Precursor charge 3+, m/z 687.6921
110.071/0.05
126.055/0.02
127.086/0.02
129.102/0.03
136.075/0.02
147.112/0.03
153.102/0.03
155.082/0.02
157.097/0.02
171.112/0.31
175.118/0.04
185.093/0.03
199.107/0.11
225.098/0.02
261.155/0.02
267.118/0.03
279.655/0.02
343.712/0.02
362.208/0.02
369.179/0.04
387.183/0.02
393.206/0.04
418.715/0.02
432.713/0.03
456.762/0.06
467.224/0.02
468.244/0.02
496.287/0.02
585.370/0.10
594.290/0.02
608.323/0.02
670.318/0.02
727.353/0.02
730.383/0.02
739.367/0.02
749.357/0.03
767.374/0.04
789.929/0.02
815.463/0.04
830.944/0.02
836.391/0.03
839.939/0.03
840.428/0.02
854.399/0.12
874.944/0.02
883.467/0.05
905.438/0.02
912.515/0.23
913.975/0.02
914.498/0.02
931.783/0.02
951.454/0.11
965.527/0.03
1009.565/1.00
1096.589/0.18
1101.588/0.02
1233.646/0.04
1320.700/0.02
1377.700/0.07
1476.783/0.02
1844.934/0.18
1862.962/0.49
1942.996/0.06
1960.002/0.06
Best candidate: TPPSTTVGSHSPPETPVLTR 0.99
Modified residues: none
Measured neutral mass: 2060.054 Da
Order taken from the database: P16-T19
Assignments: y1 at 175.12 | y5 at 585.37 | y6++ at 343.71 | y7 at 815.46 | y8 at 912.52 | y8++ at 456.76 | y9 at 1009.57 | y10 at 1096.59 | y11 at 1233.65 | y12 at 1320.70 | y13 at 1377.70 | y14 at 1476.78 | y16++ at 839.94 | y17++ at 883.47 | y18 at 1862.96 | y19 at 1960.00 | b2 at 199.11 | y9-H2O++ at 496.29 | y11-H2O++ at 608.32 | y14-NH3++ at 730.38 | y16-H2O++ at 830.94 | y17-NH3++ at 874.94 | y18-H2O at 1844.93 | y19-NH3 at 1943.00 | a2 at 171.11 | internal VG-CO at 129.10 | internal VG at 157.10 | internal PS at 185.09 | internal SH at 225.10 | immonium H at 110.07

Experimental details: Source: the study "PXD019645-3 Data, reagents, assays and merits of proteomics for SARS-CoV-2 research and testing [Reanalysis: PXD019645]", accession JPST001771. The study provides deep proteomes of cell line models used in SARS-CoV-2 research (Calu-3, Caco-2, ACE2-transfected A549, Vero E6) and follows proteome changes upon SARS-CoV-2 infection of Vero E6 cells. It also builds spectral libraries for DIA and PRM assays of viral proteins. Experimental condition: material: cells. The digestion used trypsin. The instrument in this experiment was Orbitrap Fusion Lumos.